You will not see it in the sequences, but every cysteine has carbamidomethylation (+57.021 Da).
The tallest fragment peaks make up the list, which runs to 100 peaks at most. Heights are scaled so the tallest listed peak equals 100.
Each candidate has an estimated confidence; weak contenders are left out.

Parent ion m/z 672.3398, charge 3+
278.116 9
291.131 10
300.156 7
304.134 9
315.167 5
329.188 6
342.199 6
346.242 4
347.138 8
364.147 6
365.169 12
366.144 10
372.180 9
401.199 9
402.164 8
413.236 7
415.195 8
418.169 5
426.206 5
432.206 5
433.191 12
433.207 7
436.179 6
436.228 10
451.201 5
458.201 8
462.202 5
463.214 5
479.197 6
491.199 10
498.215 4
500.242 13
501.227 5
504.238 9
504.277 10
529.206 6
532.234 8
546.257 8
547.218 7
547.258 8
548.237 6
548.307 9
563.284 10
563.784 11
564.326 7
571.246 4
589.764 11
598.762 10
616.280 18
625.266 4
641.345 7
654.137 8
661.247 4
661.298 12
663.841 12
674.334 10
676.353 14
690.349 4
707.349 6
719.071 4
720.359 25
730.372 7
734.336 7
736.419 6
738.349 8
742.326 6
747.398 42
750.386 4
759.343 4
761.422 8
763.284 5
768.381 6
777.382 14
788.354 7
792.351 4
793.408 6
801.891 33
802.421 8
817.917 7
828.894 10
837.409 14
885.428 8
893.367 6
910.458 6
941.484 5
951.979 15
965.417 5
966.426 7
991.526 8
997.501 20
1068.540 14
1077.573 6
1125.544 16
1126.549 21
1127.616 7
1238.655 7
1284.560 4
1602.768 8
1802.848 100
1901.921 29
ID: IVEAYNSIGASYANTDKAK (low) or VIEAYNSIGASYANTDKAK (low)
Another sequence also explains some of the peaks.
Precursor neutral mass: 2013.998 Da
Ion assignments (best match): {"int VEA": 300.156, "int NSI": 315.167, "b3": 342.199, "y3": 346.242, "int EAY": 364.147, "int ANTD": 402.164, "b4": 413.236, "int AYNS": 436.179, "y11^2+": 563.284, "y11^2+ 13C": 563.784, "y6": 676.353, "b6": 690.349, "y14^2+": 720.359, "y7-NH3": 730.372, "y7": 747.398, "b7": 777.382, "y15^2+": 801.891, "y16-NH3^2+": 828.894, "y16^2+": 837.409, "y8": 910.458, "y9": 997.501, "y10": 1068.540, "y11": 1125.544, "y11 13C": 1126.549, "y12": 1238.655, "y15": 1602.768, "y17": 1802.848, "y18": 1901.921}

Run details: Species: Flavobacterium johnsoniae. Sample conditions: medium: CYE medium. Protease used: trypsin. The instrument was timsTOF Pro.